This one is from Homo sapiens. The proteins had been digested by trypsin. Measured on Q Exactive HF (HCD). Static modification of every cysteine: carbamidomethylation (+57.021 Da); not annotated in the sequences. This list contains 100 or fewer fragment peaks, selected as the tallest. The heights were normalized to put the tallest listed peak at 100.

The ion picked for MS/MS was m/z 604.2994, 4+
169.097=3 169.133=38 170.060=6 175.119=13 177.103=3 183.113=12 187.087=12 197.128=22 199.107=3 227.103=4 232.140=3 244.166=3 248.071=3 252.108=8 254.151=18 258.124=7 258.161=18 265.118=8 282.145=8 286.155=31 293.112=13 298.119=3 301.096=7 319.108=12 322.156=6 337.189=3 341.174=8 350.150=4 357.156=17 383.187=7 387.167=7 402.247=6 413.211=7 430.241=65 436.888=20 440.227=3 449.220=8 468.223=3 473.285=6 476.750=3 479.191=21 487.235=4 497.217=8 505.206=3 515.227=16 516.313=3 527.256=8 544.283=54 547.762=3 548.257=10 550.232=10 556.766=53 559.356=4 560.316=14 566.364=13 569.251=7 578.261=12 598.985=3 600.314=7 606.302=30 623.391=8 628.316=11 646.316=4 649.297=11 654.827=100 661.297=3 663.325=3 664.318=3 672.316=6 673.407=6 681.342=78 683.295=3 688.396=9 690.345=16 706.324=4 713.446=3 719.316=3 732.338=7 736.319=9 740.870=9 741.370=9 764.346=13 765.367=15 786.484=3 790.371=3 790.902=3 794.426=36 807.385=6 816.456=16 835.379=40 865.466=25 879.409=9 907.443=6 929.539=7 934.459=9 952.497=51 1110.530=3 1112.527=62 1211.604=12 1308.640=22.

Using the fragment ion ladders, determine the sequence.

The precursor ion at m/z 604.2994 carries charge 4+, so its neutral mass is 2413.168 Da.

y series, read from the C-terminus, starting from water plus a proton (19.018):
y1 175.119: +156.101 = R
y2 232.140: +57.021 = G
y4 430.241: +198.101 = perhaps P + T (order unknown)
y5 544.283: +114.042 = N
y6 681.342: +137.059 = H
y7 794.426: +113.084 = L/I
y8 865.466: +71.040 = A
y9 952.497: +87.031 = S
y10 1112.527: +160.030 = C(+57.02)
y11 1211.604: +99.077 = V
y12 1308.640: +97.036 = P
How far from the last y ion to MH+? 1105.54 = a gap of unknown composition

b fragments, read from the N-terminus, starting with one proton (1.007):
b2 286.155: +285.148 = perhaps E + R, or V + W (order unknown)
b3 449.220: +163.065 = Y
b4 578.261: +129.041 = E
b5 764.346: +186.085 = W
b6 835.379: +71.033 = A

Between the cleavages of b 835.379 and y 1308.640, by the precursor mass: 271.16 = a gap of unknown composition

Partial sequence: <gap 285.148>YEWA<gap 271.16>PVCSALHN<gap 198.101>GR. Any L could be I.

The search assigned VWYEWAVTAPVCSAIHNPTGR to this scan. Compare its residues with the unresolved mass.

VW weighs 285.148, for the gap of 285.148.
VTA weighs 271.153, for the gap of 271.16.
PT weighs 198.100, for the gap of 198.101.
Its calculated mass is 2413.164 Da, and the precursor gives 2413.168.

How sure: secure, 99%
Annotation: int. AP (169.10) | int. PV-CO (169.13) | y1 (175.12) | int. PV (197.13) | int. PT (199.11) | y2 (232.14) | int. CS (248.07) | int. HN (252.11) | int. WA (258.12) | a2 (258.16) | int. YE-CO (265.12) | b2 (286.16) | int. YE (293.11) | int. CSA-H2O (301.10) | int. CSA (319.11) | int. WY-CO (322.16) | y6++ (341.17) | int. WY (350.15) | int. EWA (387.17) | y4-NH3 (413.21) | y4 (430.24) | y12+++ (436.89) | b3 (449.22) | y9++ (476.75) | int. WYE (479.19) | int. PVCSA (515.23) | y5-NH3 (527.26) | y5 (544.28) | y10-H2O++ (547.76) | y10-NH3++ (548.26) | int. YEWA (550.23) | y10++ (556.77) | b4 (578.26) | y11++ (606.30) | int. PVCSAI (628.32) | y12-NH3++ (646.32) | y12++ (654.83) | y6-NH3 (664.32) | y6 (681.34) | y13++ (690.35) | y14++ (740.87) | y14++ M+1 (741.37) | b5 (764.35) | y7 (794.43) | a6 (807.39) | b6 (835.38) | y8 (865.47) | y9 (952.50) | y10 (1112.53) | y11 (1211.60) | y12 (1308.64)